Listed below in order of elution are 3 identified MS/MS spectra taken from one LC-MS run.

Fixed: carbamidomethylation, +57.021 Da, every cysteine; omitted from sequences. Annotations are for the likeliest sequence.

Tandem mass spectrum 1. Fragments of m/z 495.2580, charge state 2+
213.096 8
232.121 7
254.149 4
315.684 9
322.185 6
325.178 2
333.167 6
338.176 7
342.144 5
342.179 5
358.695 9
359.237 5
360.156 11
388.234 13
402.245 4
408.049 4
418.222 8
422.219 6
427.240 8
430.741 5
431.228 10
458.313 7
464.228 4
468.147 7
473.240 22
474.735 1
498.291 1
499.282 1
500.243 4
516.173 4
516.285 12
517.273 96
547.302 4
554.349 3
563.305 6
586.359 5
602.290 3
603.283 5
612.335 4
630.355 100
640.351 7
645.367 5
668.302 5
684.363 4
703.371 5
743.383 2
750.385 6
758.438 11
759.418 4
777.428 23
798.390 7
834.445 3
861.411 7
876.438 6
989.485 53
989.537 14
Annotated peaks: 315.684: y5 2+, 342.144: b3-H2O, 360.156: b3, 388.234: y3, 473.240: b4, 500.243: y4-NH3, 517.273: y4, 602.290: b5, 612.335: y5-H2O, 630.355: y5, 759.418: y6-H2O, 777.428: y6, 834.445: y7
Shortlist:
1. (+26)-EGFIENVR (prob. 85%)
Precursor error: +3.7 ppm; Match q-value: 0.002; Measured neutral mass: 988.501 Da

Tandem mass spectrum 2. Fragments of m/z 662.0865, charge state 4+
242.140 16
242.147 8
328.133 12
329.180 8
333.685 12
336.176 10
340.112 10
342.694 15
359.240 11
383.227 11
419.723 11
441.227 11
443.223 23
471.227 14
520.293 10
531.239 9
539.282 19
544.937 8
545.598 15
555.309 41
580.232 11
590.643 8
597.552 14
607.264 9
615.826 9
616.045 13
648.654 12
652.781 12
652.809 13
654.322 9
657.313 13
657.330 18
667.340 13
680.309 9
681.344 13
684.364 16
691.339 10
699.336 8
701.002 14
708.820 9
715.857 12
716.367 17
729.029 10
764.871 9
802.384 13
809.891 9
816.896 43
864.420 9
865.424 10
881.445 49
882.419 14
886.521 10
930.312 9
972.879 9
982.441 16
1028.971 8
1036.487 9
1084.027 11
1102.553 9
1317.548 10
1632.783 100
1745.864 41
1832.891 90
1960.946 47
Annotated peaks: 242.147: b2, 329.180: b3, 443.223: b4, 539.282: b5-NH3, 544.937: y15 3+, 615.826: y11 2+, 654.322: y18 3+, 657.330: prec-H2O 4+, 667.340: b6-NH3, 684.364: b6, 715.857: y13 2+, 764.871: y14-NH3 2+, 816.896: y15 2+, 864.420: y16-H2O 2+, 881.445: b8-H2O, 882.419: b8-NH3, 1036.487: y19-NH3 2+, 1084.027: b20-NH3 2+, 1632.783: y15, 1745.864: y16, 1832.891: y17, 1960.946: y18
Shortlist:
1. QISNLQQSISDAEQ(deam)RGENALKDAK selected as M+1 (prob. 90%)
Chemical formula: C108H182N34O43; Measured neutral mass: 2644.317 Da (M+1 peak)

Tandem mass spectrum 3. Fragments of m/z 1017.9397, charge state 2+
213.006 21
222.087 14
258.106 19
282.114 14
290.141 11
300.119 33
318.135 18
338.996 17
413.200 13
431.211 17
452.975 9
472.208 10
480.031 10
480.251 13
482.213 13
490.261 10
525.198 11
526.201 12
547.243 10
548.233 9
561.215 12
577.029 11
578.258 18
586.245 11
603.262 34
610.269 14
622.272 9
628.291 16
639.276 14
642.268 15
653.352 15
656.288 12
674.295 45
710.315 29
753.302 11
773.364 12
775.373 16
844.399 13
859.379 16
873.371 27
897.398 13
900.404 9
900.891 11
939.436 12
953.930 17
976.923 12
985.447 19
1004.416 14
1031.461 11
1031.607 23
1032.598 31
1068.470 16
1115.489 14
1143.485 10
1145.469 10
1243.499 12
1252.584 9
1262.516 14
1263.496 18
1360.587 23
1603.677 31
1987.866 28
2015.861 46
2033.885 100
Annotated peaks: 300.119: b3-H2O, 318.135: b3, 413.200: b4-H2O, 431.211: b4, 525.198: int. MYTE, 526.201: int. MYTE isotope, 586.245: b6-NH3, 603.262: b6, 656.288: b7-H2O, 674.295: b7, 710.315: y6, 773.364: b8, 873.371: y7, 900.404: y16-H2O 2+, 900.891: y16-NH3 2+, 985.447: prec-CH4SO 2+, 1004.416: y8, 1068.470: y9-CH4SO, 1143.485: b11-H2O, 1243.499: y10-H2O, 1360.587: y11, 1603.677: y14, 2033.885: prec
Shortlist:
1. DTTLN(deam)GAVEQMYTEM(ox)ASR selected as M+1 (prob. 90%)
Chemical formula: C82H132N22O34S2; Measured neutral mass: 2033.865 Da (M+1 peak)

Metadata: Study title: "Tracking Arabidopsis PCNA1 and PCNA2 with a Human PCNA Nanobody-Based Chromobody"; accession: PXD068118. Material from Arabidopsis thaliana was analysed. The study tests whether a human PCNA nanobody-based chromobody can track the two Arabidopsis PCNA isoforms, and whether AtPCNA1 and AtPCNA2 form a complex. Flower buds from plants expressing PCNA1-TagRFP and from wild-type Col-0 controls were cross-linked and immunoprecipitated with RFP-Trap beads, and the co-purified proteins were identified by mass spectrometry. Conditions of this sample: material: flower buds; treatment: pull-down with RFP-Trap; extract: formaldehyde cross-linked RFP-Trap immunoprecipitate. Peptides were produced with trypsin as the protease. Run on timsTOF Pro 2.